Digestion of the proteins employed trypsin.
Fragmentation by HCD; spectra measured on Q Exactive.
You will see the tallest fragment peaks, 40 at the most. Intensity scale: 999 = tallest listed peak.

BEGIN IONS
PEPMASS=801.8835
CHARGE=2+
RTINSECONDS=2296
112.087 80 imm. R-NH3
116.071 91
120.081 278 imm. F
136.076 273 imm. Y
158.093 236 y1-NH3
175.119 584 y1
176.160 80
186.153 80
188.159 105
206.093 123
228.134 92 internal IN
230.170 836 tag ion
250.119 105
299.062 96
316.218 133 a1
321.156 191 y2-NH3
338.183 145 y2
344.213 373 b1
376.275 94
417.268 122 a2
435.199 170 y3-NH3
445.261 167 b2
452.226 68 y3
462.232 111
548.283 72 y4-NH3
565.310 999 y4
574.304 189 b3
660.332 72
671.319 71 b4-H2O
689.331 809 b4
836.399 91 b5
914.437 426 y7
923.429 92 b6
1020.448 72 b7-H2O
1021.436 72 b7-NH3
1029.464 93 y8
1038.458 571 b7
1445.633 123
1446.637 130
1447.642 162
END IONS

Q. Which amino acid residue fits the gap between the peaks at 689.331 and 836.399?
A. The residue matching the gap of 147.068 is phenylalanine (F), residue mass 147.068.

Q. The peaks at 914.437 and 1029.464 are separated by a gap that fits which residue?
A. Taking the difference yields 115.027, in agreement with aspartate (D), residue mass 115.027.

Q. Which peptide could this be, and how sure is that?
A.
- [+229.1629]-NTQ[+0.9840]DFSDINYR, probability 99%

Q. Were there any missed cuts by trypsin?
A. The peptide contains none.

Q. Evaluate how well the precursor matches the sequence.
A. m/z calculated: 801.8835. Resulting error: 0.0 ppm.